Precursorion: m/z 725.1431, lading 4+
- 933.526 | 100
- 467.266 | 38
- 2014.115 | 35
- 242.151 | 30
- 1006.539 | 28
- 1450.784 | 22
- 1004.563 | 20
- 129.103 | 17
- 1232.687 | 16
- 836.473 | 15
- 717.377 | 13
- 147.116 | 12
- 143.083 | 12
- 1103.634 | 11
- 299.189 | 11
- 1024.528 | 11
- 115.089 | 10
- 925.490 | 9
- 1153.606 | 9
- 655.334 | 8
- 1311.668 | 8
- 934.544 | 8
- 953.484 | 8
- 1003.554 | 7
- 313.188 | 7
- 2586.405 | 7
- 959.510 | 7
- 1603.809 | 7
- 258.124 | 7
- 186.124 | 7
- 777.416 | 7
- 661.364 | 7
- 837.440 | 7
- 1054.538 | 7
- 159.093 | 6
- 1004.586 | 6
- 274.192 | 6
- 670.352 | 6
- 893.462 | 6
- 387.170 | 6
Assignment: AAVAWEAGKPLSIEEIEVAPPKAHEVR - 90%
Modified residues: none | Monoisotopic mass: 2896.5447 Da | Share of listed intensity explained: 57% | Source protein: Alcohol dehydrogenase class-3 (ADH5, P11766) | Location: 10-36 | Taxon: Homo sapiens | Neutral mass: 2896.543 Da
Peak identities:
| m/z | ion |
|---|---|
| 143.083 | b2 |
| 159.093 | W immonium |
| 186.124 | internal GK |
| 242.151 | b3 |
| 258.124 | internal AW |
| 274.192 | y2 |
| 313.188 | b4 |
| 387.170 | internal AWE |
| 467.266 | y8++ |
| 836.473 | y7 |
| 893.462 | y16-H2O++ |
| 933.526 | y8 |
| 1004.563 | y9 |
| 1103.634 | y10 |
| 1232.687 | y11 |
| 2014.115 | y18 |

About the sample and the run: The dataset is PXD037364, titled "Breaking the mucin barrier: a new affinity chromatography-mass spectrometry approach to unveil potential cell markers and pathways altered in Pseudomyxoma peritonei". Organisms in this study: Homo sapiens and Trypanosoma cruzi cruzi. The proteins underwent trypsin digestion. Instrument for these spectra: TripleTOF 6600.